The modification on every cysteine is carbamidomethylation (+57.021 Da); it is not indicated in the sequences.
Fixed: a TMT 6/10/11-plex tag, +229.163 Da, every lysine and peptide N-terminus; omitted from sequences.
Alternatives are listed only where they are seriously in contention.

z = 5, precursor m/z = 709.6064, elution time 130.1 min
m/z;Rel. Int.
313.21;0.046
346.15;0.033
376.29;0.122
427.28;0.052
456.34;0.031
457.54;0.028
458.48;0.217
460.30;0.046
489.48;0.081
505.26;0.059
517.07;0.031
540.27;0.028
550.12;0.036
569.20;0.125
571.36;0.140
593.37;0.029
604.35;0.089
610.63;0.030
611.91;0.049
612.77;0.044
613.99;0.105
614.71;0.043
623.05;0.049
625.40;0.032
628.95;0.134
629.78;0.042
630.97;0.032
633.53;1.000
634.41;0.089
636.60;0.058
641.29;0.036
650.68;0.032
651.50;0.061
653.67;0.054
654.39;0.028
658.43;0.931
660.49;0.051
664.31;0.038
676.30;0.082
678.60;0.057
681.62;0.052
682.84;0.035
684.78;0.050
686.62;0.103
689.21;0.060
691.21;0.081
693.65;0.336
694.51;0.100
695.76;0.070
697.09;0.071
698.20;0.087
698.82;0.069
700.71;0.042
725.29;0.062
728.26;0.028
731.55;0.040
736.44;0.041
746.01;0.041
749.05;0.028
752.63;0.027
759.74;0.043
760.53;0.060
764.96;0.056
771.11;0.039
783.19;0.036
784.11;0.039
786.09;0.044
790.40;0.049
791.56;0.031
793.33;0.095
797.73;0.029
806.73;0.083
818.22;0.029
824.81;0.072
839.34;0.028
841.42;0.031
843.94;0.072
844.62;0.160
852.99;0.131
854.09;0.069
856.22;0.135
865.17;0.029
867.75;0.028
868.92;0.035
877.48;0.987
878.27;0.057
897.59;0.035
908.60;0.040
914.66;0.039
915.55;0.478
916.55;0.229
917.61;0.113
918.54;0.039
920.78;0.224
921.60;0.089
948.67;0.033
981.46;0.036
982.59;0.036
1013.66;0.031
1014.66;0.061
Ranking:
#1 LKGDVDVSLPEVEGEM[Oxidation]KVPDVDIK	0.99
Modified residues: oxidation on M16
Elemental formula: C146[13C]16H271N31[15N]4O49S
Precursor mass error: +0.8 ppm
Bond coverage: 9 of 23
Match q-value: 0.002
Neutral mass: 3542.996 Da
Order not fixed by the main ion series: L1-L9, P10-E11, G14-K17, P19-V21
Fragment ions: y(1) 376.29; y(6)++ 458.48; y(2) 489.48; y(3) 604.35; b(9)++ 693.65; b(11)++ 806.73; b(12)++ 856.22; b(18)+++ 877.48; y(6) 915.55; y(6) isotope 916.55; b(13)++ 920.78; y(7) 1014.66

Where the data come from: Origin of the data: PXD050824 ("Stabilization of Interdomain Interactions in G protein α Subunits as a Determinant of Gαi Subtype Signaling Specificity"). Origin (species): Homo sapiens. Protease used: trypsin. Acquisition details: instrument Orbitrap Fusion, fragmentation CID. Expect fragment mass errors of up to 0.5 m/z.